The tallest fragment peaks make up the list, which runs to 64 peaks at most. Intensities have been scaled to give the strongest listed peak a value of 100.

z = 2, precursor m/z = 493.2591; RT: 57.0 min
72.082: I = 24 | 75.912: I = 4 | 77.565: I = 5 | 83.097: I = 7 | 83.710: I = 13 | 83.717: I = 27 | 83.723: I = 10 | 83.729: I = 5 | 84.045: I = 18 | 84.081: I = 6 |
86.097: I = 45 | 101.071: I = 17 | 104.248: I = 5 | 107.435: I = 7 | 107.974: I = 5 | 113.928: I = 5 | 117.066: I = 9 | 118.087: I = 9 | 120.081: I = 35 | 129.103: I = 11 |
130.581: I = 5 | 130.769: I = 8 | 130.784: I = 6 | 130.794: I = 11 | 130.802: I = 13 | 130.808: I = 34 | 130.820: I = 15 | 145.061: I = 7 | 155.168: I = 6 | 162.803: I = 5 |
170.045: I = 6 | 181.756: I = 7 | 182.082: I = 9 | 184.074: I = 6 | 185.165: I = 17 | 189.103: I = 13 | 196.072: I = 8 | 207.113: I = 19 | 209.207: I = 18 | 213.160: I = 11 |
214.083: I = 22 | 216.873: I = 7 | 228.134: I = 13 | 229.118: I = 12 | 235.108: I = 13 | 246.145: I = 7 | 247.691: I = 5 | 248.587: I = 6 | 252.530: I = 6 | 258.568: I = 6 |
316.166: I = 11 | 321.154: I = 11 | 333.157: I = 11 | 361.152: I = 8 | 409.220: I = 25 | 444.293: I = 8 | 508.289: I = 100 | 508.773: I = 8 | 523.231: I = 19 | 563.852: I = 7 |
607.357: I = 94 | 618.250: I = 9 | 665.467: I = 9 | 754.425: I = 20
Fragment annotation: 508.289 [y4] | 607.357 [y5] | 120.081 [immonium F] | 409.220 [y3] | 72.082 [immonium V] | 214.083 [b3-H2O] | 754.425 [y6] | 321.154 [y2-NH3] | 117.066 [a2] | 182.082 [y1] | 361.152 [b4-H2O] | 145.061 [b2]
Possible sequences:
1. GSSFVVARY [0.99]
Modifications: none; Precursor mass error: +0.8 ppm; Cleavages seen: 6 of 8; Stretches of unproven order: G1-S2, A7-R8

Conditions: The sample was prepared from Homo sapiens. The sample: material: leukemic blasts; clinical group: acute myeloid leukemia; extract: MHC class I peptides. No protease was used to prepare these peptides. The instrument in this experiment was Q Exactive HF.